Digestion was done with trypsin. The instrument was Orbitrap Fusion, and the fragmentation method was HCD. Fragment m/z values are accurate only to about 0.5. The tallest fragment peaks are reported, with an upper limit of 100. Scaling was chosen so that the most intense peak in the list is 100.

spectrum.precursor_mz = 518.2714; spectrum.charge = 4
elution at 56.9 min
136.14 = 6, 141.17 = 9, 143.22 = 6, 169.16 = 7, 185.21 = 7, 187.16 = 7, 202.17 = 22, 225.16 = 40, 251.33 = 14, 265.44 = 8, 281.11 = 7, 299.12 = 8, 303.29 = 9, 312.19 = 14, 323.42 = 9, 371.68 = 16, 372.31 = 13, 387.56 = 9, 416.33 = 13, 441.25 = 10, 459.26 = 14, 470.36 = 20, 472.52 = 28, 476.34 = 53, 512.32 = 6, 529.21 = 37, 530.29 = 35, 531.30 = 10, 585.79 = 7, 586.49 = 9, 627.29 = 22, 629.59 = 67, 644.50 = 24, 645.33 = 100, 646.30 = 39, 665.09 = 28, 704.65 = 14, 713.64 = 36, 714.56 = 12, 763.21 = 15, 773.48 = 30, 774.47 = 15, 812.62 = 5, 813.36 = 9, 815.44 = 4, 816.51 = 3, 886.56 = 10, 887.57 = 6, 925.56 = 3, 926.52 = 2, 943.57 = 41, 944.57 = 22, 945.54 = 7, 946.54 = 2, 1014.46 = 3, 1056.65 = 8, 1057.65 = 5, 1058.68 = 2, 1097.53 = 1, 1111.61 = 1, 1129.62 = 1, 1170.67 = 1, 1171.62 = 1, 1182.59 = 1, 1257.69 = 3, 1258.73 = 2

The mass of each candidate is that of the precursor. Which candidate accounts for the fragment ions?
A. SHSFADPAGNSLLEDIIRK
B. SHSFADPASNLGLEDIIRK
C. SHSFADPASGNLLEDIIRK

B
Matching the b and y ions to the spectrum gives 22 for A, 28 for B and 24 for C.

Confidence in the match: 99%
Marked peaks: y(2) (303.29), y(3) (416.33), y(4)^2+ (265.44), y(5) (644.50), y(6) (773.48), y(6)^2+ (387.56), y(7) (886.56), y(8) (943.57), y(8)^2+ (472.52), y(9) (1056.65), y(9)^2+ (529.21), y(10) (1170.67), y(10)^2+ (585.79), y(11) (1257.69), y(11)^2+ (629.59), y(12)^2+ (665.09), y(13)^2+ (713.64), y(13)^3+ (476.34), b(2) (225.16), b(3) (312.19), b(4) (459.26), b(6) (645.33), b(6)^2+ (323.42), b(7)^2+ (371.68), b(8) (813.36), b(10) (1014.46), y(8)-H2O (925.56), b(4)-H2O (441.25), b(6)-H2O (627.29), b(6) iso1 (646.30), y(6) iso1 (774.47), y(7) iso1 (887.57), y(8) iso1 (944.57), y(9) iso1 (1057.65), y(10) iso1 (1171.62), y(11) iso1 (1258.73)